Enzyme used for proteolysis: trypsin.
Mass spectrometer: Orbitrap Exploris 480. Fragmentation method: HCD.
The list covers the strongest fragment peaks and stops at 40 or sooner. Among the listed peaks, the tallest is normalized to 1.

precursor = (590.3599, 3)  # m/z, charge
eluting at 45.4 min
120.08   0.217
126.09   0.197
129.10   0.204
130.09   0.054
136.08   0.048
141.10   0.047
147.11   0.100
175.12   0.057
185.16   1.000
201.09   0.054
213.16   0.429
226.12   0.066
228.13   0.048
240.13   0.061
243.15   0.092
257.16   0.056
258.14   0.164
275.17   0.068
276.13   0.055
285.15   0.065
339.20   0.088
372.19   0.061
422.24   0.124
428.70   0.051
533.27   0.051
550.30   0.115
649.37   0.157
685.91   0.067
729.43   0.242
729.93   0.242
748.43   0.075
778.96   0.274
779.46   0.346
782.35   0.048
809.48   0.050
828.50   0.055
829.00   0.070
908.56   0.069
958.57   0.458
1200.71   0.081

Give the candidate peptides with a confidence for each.
LVVSK[+42.0106]NKPLVVQFQK (fairly confident, 85%)

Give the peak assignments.
120.08 (F immonium) | 126.09 (K(ac)-NH3 immonium) | 129.10 (y1-H2O) | 130.09 (y1-NH3) | 147.11 (y1) | 185.16 (a2) | 213.16 (b2) | 228.13 (internal VQ) | 243.15 (internal NK) | 257.16 (y2-H2O) | 258.14 (y2-NH3) | 275.17 (y2) | 276.13 (internal QF) | 285.15 (internal K[+42.0106]N) | 372.19 (internal SK[+42.0106]N) | 422.24 (y3) | 533.27 (y4-NH3) | 550.30 (y4) | 649.37 (y5) | 685.91 (y11^2) | 729.43 (y12^2) | 729.93 (y12^2 13C) | 748.43 (y6) | 778.96 (y13^2) | 779.46 (y13^2 13C) | 828.50 (y14^2) | 829.00 (y14^2 13C) | 908.56 (b8) | 958.57 (y8) | 1200.71 (y10)